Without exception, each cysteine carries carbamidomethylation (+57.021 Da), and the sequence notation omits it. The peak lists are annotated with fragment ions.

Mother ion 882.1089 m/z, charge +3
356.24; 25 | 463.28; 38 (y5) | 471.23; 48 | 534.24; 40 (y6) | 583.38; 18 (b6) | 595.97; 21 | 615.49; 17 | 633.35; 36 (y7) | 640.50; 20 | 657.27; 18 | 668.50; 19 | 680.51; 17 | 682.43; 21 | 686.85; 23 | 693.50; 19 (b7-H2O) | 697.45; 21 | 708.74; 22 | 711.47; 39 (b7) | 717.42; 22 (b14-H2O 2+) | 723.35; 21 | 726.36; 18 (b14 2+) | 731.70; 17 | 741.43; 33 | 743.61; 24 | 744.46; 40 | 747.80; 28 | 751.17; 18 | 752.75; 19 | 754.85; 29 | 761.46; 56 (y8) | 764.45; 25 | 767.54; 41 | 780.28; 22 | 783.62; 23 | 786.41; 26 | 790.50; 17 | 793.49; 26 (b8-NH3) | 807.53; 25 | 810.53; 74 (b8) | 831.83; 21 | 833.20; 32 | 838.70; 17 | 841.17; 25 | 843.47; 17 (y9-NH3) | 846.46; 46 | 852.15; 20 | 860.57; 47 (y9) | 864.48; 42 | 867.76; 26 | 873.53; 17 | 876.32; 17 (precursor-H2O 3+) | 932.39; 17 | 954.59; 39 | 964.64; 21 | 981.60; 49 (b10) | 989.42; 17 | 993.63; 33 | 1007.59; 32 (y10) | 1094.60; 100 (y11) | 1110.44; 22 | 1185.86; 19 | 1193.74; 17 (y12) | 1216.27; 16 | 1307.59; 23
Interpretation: VAALLDQVGNPEEDVSFVQVAGSN[+0.9840]GK
Posterior probability: 90%
Modified residues: deamidation on N24
Calculated monoisotopic mass: 2643.3028 Da
Backbone bonds with an ion: 12 of 25
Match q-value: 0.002

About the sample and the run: Recorded for this sample: run type: fraction series; organism: Candidatus Nanohaloarchaeum antarcticus with Halorubrum lacusprofundi (enrichment co-culture); material: cells (whole cell protein extract); extract: SDS-PAGE gel slice, in-gel trypsin digest; fraction: gel slice 95-175 kDa. The proteins were cleaved with trypsin. Measurements were performed with Orbitrap Fusion Lumos as the instrument. The fragment scans are low resolution (about ±0.5 m/z).